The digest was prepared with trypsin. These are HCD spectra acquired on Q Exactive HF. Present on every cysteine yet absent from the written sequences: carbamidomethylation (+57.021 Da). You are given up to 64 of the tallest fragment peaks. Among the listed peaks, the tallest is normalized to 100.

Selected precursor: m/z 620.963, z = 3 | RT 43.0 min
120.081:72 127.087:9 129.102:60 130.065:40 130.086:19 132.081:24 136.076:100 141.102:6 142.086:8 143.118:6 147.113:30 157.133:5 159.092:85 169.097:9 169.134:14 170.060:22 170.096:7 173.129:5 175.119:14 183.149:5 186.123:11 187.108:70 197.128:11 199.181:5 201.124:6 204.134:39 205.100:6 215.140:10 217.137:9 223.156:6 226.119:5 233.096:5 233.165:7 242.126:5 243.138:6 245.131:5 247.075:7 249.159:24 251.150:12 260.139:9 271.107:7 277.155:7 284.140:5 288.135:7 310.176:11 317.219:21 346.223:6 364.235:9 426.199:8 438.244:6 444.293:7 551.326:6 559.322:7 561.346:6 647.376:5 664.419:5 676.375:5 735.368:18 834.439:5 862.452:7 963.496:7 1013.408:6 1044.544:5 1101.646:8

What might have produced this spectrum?
WTMIDNHTWDMILGK
Estimated probability: 99%
Close rivals: none close

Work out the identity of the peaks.
129.102 [y1-H2O], 130.086 [y1-NH3], 147.113 [y1], 159.092 [immonium W], 186.123 [y2-H2O], 187.108 [y2-NH3], 204.134 [y2], 260.139 [a2], 288.135 [b2], 317.219 [y3], 561.346 [y5], 676.375 [y6], 862.452 [y7], 963.496 [y8]

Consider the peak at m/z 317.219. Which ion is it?
m/z 317.219, ion y3, the last 3 residues (LGK), charge 1+.

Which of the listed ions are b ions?
b2.